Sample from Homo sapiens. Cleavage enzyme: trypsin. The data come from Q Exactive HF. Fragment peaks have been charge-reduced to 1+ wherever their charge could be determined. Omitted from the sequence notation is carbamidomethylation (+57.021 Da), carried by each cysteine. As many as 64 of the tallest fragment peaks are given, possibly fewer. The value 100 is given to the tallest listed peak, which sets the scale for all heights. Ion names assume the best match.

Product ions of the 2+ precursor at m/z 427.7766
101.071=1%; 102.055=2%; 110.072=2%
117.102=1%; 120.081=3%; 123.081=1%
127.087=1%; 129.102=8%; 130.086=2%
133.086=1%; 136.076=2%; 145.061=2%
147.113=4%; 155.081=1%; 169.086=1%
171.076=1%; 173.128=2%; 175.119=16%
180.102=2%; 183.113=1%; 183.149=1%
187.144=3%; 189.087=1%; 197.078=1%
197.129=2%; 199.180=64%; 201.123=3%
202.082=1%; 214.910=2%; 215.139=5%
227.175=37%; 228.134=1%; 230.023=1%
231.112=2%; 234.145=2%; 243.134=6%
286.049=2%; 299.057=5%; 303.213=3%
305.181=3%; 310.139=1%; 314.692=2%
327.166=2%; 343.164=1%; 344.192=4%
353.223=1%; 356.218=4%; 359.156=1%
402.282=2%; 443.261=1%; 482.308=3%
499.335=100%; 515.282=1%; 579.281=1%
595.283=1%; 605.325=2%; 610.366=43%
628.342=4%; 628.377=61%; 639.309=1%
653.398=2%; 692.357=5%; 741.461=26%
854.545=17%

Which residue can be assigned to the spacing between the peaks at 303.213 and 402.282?
Peak-to-peak difference 99.069; matches valine (V), residue mass 99.068.

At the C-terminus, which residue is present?
R, arginine.

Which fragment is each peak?
175.119: y1 | 303.213: y2 | 402.282: y3 | 499.335: y4 | 628.377: y5 | 314.692: y5++ | 741.461: y6 | 227.175: b2 | 356.218: b3 | 482.308: y4-NH3 | 610.366: y5-H2O | 199.180: a2 | 854.545: prec | 197.129: int PV | 215.139: int LE-CO | 243.134: int LE | 102.055: immonium E

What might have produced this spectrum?
LLEPVKR 98%

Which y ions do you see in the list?
y1, y2, y3, y4, y5 and y6.

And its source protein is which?
Kinesin-like protein KIF15 (KIF15, Q9NS87), residues 529 to 535; number of other genes with the same peptide: 1.

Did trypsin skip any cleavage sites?
Uncut after K6; total 1.

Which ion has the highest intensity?
m/z 499.335 is y4: the last 4 residues (PVKR), charge 1+.